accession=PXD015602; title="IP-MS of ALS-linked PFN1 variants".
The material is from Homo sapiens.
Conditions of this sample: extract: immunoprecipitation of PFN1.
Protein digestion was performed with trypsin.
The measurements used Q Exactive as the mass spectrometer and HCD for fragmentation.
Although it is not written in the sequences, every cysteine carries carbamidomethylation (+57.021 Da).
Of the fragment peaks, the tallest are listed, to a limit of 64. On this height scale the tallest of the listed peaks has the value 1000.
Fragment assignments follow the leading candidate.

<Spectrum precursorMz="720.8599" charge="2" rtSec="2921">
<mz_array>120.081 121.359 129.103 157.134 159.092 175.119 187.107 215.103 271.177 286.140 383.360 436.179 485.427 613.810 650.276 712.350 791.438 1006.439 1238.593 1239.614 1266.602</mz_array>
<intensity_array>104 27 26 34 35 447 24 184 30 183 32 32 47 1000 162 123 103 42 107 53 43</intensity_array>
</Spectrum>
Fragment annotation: 175.119 is y1, 791.438 is y6, 613.810 is y10²⁺, 215.103 is b2, 286.140 is b3, 650.276 is b6, 1006.439 is b9, 1266.602 is b11, 271.177 is y2-NH3, 187.107 is a2, 712.350 is p-NH3²⁺, 436.179 is internal ALND(na), 120.081 is immonium F
Suggested sequence: VDALNDEINFLR with a sodium ion in place of a proton (+21.982 Da) (unlocalised)
Reliability: 40%
Observed mass: 1439.705 Da